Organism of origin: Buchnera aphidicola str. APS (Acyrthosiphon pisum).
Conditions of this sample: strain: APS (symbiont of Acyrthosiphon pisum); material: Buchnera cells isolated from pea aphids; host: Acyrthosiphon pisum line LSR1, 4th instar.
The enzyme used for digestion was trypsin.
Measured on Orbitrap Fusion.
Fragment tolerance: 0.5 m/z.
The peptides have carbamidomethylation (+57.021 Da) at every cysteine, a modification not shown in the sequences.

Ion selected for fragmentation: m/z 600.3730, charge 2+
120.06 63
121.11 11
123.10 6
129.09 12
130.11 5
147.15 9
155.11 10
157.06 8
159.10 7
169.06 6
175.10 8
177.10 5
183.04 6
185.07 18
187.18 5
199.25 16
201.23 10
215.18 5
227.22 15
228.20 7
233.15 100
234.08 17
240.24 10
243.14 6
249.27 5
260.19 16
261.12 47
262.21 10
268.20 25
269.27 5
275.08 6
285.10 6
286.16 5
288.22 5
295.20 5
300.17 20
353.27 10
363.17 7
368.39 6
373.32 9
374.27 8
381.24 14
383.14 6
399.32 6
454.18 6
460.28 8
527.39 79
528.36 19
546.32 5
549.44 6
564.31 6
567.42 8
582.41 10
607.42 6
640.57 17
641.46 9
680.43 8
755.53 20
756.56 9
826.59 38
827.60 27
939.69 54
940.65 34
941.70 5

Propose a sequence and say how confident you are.
FIIADIPGIIK, very strong, 99%

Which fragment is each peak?
mz,ion
129.09,y1-H2O
147.15,y1
233.15,a2
243.14,b2-H2O
260.19,y2
261.12,b2
373.32,y3
374.27,b3
527.39,y5
528.36,y5 isotope
640.57,y6
641.46,y6 isotope
755.53,y7
756.56,y7 isotope
826.59,y8
939.69,y9

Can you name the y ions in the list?
y1, y2, y3, y5, y6, y7, y8 and y9.

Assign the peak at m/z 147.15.
At m/z 147.15: y1, corresponding to the last residue (K), charge 1+.

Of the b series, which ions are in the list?
b2 and b3.